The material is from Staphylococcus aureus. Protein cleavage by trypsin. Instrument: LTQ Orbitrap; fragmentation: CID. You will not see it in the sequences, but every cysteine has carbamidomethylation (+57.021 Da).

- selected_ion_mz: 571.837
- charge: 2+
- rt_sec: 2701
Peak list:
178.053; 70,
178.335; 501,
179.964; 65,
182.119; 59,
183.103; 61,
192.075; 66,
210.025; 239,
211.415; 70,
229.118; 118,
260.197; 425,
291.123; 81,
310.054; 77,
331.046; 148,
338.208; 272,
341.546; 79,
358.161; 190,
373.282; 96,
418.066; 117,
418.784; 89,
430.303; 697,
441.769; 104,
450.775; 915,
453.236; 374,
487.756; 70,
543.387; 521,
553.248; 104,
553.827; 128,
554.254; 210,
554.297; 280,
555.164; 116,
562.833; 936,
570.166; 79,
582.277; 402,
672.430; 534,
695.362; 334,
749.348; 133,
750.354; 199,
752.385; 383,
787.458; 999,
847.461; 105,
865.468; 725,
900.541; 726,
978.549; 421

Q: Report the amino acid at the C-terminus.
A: K (lysine).

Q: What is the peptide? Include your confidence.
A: EILDELGILK, probability 99%

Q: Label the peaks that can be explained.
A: y(7) 787.458, prec-H2O²⁺ 562.833, y(8)²⁺ 450.775, y(8) 900.541, b(8)-H2O 865.468, y(4) 430.303, y(6) 672.430, y(5) 543.387, y(2) 260.197, b(9)-H2O 978.549, b(5)-H2O 582.277, b(7)-H2O 752.385, b(4)-H2O 453.236, b(6)-H2O 695.362, b(3)-H2O 338.208, internal-LDE 358.161, internal-LD 229.118, y(8)-H2O²⁺ 441.769, y(3) 373.282

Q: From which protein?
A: Probable cell division protein WhiA (whiA, Q7A2U9), residues 95 to 104.

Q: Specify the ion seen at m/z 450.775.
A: It is y(8)²⁺ at m/z 450.775: the last 8 residues (LDELGILK), charge 2+.

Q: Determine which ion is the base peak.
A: m/z 787.458 is identified as y(7), representing the last 7 residues (DELGILK), charge 1+.

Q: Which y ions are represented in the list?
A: y2, y3, y4, y5, y6, y7 and y8.